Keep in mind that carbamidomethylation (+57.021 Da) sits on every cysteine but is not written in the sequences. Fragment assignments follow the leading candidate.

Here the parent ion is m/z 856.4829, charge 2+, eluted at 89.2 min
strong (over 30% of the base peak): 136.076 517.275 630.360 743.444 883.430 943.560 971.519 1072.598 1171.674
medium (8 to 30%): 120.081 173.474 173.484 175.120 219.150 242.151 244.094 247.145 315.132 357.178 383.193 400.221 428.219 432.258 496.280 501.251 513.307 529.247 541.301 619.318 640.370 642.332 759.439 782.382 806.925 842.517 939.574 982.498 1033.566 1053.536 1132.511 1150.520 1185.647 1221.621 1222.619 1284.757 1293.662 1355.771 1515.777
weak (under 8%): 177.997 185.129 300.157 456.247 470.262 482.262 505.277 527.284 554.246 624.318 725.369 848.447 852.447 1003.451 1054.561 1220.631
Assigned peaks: 175.12 y1, 517.28 y5, 630.36 y6, 743.44 y7, 842.52 y8, 943.56 y9, 1072.60 y10, 1171.67 y11, 1284.76 y12, 185.13 b2, 300.16 b3, 357.18 b4, 428.22 b5, 541.30 b6, 640.37 b7, 852.45 b9-H2O, 400.22 a5, 513.31 a6, 242.15 int GAL, 244.09 int ADG, 315.13 int ADGA
Putative peptide: LADGALVETVLIPSASR
Posterior probability: 99%
Lower-ranked matches: none close
Modified residues: none
Monoisotopic mass: 1710.9516 Da
Protein: Dual-specificity RNA methyltransferase RlmN (rlmN, Q727F1)
Protein's organism: Nitratidesulfovibrio vulgaris
Further peaks fit a co-eluting peptide: YLSAHEQSSFYTTAVTYNTQTR, charge 3, m/z 856.74; its peaks: 505.28 y4, 619.32 y5, 782.38 y6, 883.43 y7, 982.50 y8, 1003.45 b9, 1053.54 y9, 1150.52 b10

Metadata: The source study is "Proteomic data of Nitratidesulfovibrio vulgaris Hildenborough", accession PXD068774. The sample was obtained from Nitratidesulfovibrio vulgaris str. Hildenborough. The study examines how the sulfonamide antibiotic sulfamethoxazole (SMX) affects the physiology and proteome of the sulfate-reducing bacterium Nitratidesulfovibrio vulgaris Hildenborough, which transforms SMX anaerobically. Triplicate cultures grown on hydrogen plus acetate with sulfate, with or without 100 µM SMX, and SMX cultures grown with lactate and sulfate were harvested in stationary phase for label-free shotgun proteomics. Cell pellets freeze-thaw lysed, deoxycholate, DTT/IAA, in-solution trypsin digestion, BSA spike, C18 ziptip desalting; nanoLC C18 120-min gradient, Orbitrap Fusion positive mode, CID MS2 in ion trap, label-free. Conditions of this sample: strain: Hildenborough DSM 644; material: whole cell pellet; treatment: no sulfamethoxazole; dose: 0 µM; medium: hydrogen, acetate, sulfate; time: day 31, late stationary phase; extract: tryptic digest of crude extract. The proteins had been digested by trypsin. Instrument used: Orbitrap Fusion. Fragmentation used: HCD.